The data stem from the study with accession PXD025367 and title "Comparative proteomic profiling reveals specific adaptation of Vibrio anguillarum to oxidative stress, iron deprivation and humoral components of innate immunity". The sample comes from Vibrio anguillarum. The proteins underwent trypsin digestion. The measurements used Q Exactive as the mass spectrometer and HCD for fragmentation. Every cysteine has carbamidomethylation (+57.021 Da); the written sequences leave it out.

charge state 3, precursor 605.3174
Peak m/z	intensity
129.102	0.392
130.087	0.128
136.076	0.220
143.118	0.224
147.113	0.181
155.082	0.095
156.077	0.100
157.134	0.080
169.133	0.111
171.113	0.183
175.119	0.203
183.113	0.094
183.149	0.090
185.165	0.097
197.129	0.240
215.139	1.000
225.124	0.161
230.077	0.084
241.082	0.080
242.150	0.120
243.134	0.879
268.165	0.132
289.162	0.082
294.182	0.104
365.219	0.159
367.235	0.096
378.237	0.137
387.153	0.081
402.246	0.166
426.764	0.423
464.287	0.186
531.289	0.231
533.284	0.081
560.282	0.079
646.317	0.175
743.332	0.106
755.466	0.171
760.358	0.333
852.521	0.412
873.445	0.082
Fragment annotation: 175.119 -> y1 +R | 289.162 -> y2 +N | 402.246 -> y3 +L | 531.289 -> y4 +E | 646.317 -> y5 +D | 760.358 -> y6 +N | 873.445 -> y7 +L | 171.113 -> b2 +VA | 743.332 -> y6-NH3 | 143.118 -> a2 | 387.153 -> internal-QEE
Peptide candidates:
1. VAIQEEVTALNDELNR, probability 99%
Mods: none
Formula: C76H128N22O29
Calculated monoisotopic mass: 1812.9218 Da
Precursor mass error: +4.7 ppm
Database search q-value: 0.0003
Residues whose order the peaks leave open: V1-A2, I3-A9